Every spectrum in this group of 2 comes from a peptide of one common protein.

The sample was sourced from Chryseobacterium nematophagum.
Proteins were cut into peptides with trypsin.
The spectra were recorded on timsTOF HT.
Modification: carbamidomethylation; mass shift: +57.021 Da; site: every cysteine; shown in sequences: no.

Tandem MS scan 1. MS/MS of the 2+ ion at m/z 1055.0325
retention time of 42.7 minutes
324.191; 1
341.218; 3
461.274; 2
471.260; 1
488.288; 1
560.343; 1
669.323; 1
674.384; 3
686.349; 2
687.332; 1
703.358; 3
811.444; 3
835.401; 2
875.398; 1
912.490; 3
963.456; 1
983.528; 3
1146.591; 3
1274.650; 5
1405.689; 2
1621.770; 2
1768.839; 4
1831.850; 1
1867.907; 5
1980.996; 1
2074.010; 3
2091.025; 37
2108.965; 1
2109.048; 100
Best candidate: QLVFSEMGAYATHNVSNIK
How sure: 0.99
Other candidates: nothing close
Ion assignments: b3-NH3 at 324.19 | b3 at 341.22 | y4 at 461.27 | b4-NH3 at 471.26 | b4 at 488.29 | y5 at 560.34 | y6 at 674.38 | b6-H2O at 686.35 | b6-NH3 at 687.33 | y13++ at 703.36 | y7 at 811.44 | b7 at 835.40 | b8-NH3 at 875.40 | y8 at 912.49 | b9 at 963.46 | y9 at 983.53 | y10 at 1146.59 | y12 at 1274.65 | y13 at 1405.69 | y15 at 1621.77 | y16 at 1768.84 | b17-H2O at 1831.85 | y17 at 1867.91 | y18 at 1981.00 | p at 2109.05

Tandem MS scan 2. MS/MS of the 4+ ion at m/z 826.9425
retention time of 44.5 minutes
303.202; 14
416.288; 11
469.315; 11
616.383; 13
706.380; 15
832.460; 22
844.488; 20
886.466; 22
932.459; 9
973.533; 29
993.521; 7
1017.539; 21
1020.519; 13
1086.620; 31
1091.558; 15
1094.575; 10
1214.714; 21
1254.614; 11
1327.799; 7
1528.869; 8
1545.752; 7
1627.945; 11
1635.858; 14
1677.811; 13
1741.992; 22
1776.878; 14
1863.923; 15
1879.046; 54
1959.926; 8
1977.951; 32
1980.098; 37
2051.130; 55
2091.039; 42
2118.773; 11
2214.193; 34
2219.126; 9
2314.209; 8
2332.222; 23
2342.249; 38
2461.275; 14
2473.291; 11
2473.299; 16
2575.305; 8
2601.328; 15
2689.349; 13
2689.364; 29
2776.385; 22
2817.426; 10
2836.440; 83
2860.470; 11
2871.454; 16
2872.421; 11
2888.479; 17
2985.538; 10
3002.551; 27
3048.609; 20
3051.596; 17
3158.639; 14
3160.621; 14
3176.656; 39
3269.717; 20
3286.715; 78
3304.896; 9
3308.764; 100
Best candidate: KQLVFSEMGAYATHNVSNIKLENNSIIVGK
How sure: 0.99
Other candidates: nothing close
Ion assignments: y3 at 303.20 | y4 at 416.29 | b4 at 469.32 | b5 at 616.38 | b7 at 832.46 | y8 at 844.49 | b17++ at 932.46 | y9 at 973.53 | b9 at 1020.52 | y10 at 1086.62 | b10 at 1091.56 | y11 at 1214.71 | b11 at 1254.61 | y12 at 1327.80 | y14 at 1528.87 | b14-H2O at 1545.75 | y15 at 1627.95 | b15 at 1677.81 | y16 at 1741.99 | b16 at 1776.88 | b17 at 1863.92 | y17 at 1879.05 | b18 at 1977.95 | y18 at 1980.10 | y19 at 2051.13 | b19 at 2091.04 | y20 at 2214.19 | b20 at 2219.13 | b21-H2O at 2314.21 | b21 at 2332.22 | y22 at 2342.25 | b22 at 2461.28 | y23 at 2473.29 | b23 at 2575.31 | b24 at 2689.35 | y25 at 2689.36 | b25 at 2776.39 | y26 at 2836.44 | b26-H2O at 2871.45 | b26-NH3 at 2872.42 | b27-NH3 at 2985.54 | b27 at 3002.55 | y28 at 3048.61 | b29 at 3158.64 | y29 at 3176.66

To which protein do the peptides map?
Uncharacterized protein (D1632_15940, A0A3M7LA08).

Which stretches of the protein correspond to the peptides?
KQLVFSEMGAYATHNVSNIKLENNSIIVGK (49-78), QLVFSEMGAYATHNVSNIK (50-68).

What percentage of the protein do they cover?
30 of its 161 residues (19%).